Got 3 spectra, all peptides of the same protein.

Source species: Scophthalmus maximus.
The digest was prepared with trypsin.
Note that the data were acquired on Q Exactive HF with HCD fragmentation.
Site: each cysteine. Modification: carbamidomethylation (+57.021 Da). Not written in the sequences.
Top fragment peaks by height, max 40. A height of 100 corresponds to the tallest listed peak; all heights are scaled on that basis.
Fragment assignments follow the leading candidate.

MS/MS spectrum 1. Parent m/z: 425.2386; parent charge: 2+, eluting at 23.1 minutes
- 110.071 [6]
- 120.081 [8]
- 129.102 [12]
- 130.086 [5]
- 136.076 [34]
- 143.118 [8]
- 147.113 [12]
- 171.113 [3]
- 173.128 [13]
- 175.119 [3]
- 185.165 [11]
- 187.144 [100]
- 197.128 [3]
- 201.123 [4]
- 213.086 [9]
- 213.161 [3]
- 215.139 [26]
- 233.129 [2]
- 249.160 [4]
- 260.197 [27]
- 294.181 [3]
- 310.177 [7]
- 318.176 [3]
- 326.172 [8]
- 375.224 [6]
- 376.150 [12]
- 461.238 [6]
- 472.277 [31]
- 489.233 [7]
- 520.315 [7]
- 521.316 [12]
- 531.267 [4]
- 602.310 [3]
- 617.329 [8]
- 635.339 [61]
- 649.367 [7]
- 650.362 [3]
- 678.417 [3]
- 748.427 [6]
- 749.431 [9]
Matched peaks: 129.102 (y1-H2O) | 130.086 (y1-NH3) | 136.076 (imm Y) | 147.113 (y1) | 187.144 (a2) | 197.128 (b2-H2O) | 213.086 (internal PD) | 215.139 (b2) | 260.197 (y2) | 318.176 (y5²⁺) | 326.172 (internal PDI) | 375.224 (y3) | 376.150 (internal YPD) | 472.277 (y4) | 489.233 (internal LYPD) | 617.329 (y5-H2O) | 635.339 (y5) | 748.427 (y6)
Leading candidate: TLYPDIK, 0.99

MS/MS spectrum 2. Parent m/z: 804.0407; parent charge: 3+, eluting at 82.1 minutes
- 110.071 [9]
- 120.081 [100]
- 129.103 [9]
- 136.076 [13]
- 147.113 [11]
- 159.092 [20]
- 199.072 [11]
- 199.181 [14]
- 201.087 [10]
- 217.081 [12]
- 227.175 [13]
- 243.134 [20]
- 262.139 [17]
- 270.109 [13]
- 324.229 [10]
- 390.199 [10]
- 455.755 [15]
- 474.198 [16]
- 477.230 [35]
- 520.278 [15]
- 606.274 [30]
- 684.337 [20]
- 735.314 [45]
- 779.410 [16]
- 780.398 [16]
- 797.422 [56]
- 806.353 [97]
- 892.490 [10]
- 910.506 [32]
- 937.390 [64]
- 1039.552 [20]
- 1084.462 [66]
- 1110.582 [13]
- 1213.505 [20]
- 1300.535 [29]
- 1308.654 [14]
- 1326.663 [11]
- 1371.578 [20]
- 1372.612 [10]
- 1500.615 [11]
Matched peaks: 120.081 (imm F) | 129.103 (y1-H2O) | 147.113 (y1) | 159.092 (imm W) | 199.072 (internal DT-H2O) | 199.181 (internal LL-CO) | 201.087 (internal EA) | 217.081 (internal DT) | 227.175 (internal LL) | 243.134 (internal LE) | 262.139 (y2) | 324.229 (internal PLL) | 390.199 (y3) | 474.198 (b4) | 477.230 (y4) | 606.274 (y5) | 684.337 (b6) | 735.314 (y6) | 779.410 (b7-H2O) | 797.422 (b7) | 806.353 (y7) | 892.490 (b8-H2O) | 910.506 (b8) | 937.390 (y8) | 1039.552 (b9) | 1084.462 (y9) | 1110.582 (b10) | 1213.505 (y10) | 1300.535 (y11) | 1308.654 (b12-H2O) | 1326.663 (b12) | 1371.578 (y12) | 1500.615 (y13)
Leading candidate: WADTPLLLEASEFMAEESQDK, 0.99

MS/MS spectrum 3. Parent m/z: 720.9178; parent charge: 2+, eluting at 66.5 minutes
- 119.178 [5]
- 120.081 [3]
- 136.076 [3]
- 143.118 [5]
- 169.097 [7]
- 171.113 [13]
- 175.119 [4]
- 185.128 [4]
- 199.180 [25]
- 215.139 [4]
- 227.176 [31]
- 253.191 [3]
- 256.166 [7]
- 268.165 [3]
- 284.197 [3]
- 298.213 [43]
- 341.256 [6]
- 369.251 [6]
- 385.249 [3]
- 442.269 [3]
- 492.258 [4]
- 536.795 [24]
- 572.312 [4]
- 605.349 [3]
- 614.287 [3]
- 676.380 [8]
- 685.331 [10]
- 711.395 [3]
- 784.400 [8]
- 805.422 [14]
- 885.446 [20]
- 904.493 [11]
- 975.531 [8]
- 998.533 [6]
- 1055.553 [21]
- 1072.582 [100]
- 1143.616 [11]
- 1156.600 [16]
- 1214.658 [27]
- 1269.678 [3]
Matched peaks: 143.118 (internal AV-CO) | 169.097 (internal AP) | 171.113 (internal AV) | 175.119 (y1) | 185.128 (internal LA) | 199.180 (a2) | 227.176 (b2) | 256.166 (internal LAA) | 268.165 (internal PAV) | 298.213 (b3) | 341.256 (a4) | 369.251 (b4) | 492.258 (y4) | 536.795 (y10²⁺) | 572.312 (y11²⁺) | 605.349 (y5) | 676.380 (y6) | 805.422 (y7) | 904.493 (y8) | 975.531 (y9) | 1055.553 (y10-NH3) | 1072.582 (y10) | 1143.616 (y11) | 1214.658 (y12)
Leading candidate: ILAAPAVEALSVMR, 0.99

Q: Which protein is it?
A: UDP-glucose ceramide glucosyltransferase-like 1 (uggt1, A0A8D3CES2).